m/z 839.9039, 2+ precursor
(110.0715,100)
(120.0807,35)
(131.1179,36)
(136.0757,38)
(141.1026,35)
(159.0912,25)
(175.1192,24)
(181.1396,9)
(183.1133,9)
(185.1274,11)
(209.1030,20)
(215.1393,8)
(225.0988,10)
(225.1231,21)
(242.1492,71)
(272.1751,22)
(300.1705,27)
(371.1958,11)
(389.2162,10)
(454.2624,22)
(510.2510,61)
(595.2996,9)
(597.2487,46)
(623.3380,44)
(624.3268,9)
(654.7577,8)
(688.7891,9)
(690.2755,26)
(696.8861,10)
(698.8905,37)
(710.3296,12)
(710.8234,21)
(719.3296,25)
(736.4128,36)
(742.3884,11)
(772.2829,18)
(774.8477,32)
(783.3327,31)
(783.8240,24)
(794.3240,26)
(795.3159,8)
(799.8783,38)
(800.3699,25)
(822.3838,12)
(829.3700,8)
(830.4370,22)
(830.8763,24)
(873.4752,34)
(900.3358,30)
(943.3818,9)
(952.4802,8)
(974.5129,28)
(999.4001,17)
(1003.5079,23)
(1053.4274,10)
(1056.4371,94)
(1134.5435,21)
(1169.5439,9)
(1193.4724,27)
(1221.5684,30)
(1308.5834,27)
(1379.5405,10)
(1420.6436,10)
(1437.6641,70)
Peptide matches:
1) LQESSC(+57.02)THLLGFMR | confident, 99%
Modified residues: carbamidomethylation on C6; Chemical formula: C71H115N21O22S2; Calculated monoisotopic mass: 1677.7967 Da; Error: -2.1 ppm; Share of listed intensity explained: 43%; Protein: RAD50-interacting protein 1 (RINT1, Q6NUQ1); Protein's organism: Homo sapiens
Ion assignments: 110.0715 imm H, 120.0807 imm F, 175.1192 y1, 225.1231 b2-NH3, 242.1492 b2, 371.1958 b3, 510.2510 y4, 623.3380 y5, 710.3296 y12-H2O 2+, 710.8234 y12-NH3 2+, 719.3296 y12 2+, 736.4128 y6, 774.8477 y13-NH3 2+, 873.4752 y7, 943.3818 b8, 974.5129 y8, 1134.5435 y9, 1169.5439 b10, 1221.5684 y10, 1420.6436 y12-NH3, 1437.6641 y12

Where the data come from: The sample derives from Homo sapiens. Recorded for this sample: material: cultured cells; method: SILAC triplex (light, medium, heavy), Q Exactive HCD DDA; mixed cell types: embryonic stem cells, embryonic stem cell-derived MSC, bone marrow-derived MSC; extract: chromatin-bound protein fraction; fraction: 8. Protease for the digest: trypsin. The technique used to fragment the peptides was HCD.